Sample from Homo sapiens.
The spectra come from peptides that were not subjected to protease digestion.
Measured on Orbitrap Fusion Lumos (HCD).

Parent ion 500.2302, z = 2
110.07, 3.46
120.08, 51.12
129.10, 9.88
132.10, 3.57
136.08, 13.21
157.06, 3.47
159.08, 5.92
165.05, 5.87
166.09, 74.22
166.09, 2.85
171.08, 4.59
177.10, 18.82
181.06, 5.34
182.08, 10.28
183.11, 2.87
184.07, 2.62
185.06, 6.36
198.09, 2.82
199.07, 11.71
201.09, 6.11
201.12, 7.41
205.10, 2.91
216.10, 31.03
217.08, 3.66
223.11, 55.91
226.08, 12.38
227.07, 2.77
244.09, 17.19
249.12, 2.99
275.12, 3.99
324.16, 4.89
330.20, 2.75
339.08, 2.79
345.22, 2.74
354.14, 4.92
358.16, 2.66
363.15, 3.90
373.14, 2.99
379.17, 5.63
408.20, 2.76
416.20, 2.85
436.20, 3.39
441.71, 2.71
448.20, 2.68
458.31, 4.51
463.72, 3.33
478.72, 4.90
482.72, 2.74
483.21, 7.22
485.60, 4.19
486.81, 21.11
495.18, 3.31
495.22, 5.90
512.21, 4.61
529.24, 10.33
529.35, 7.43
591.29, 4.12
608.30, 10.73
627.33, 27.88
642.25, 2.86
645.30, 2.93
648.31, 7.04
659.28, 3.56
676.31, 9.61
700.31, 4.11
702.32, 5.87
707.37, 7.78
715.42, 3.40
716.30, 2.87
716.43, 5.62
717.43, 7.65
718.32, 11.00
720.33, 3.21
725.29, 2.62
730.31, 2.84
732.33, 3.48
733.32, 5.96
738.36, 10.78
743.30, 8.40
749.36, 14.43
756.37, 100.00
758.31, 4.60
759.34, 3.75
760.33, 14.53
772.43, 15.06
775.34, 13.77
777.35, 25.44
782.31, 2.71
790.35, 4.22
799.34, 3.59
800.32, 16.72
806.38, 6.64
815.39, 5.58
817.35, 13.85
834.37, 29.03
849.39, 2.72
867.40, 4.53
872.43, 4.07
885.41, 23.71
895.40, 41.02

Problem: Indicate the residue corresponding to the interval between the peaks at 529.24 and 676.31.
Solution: Measured gap 147.07 versus residue mass 147.07: a match to phenylalanine (F).

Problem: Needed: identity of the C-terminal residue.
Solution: Residue: phenylalanine (F).

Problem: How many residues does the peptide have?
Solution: 8 residues in total.

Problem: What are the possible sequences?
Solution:
* NEERFTGF (99%)

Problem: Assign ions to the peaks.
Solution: 120.08: immonium F; 159.08: TG internal; 166.09: y1; 205.10: y2-H2O; 216.10: a2; 223.11: y2; 226.08: b2-H2O; 227.07: b2-NH3; 244.09: b2; 249.12: FT internal; 324.16: y3; 373.14: b3; 512.21: b4-NH3; 529.24: b4; 627.33: y5; 648.31: a5; 659.28: b5-NH3; 676.31: b5; 738.36: y6-H2O; 749.36: a6; 756.37: y6; 759.34: b6-H2O; 760.33: b6-NH3; 777.35: b6; 806.38: a7; 817.35: b7-NH3; 834.37: b7; 867.40: y7-H2O; 885.41: y7

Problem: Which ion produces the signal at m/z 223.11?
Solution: The signal at m/z 223.11 is annotated y2: the last 2 residues (GF), charge 1+.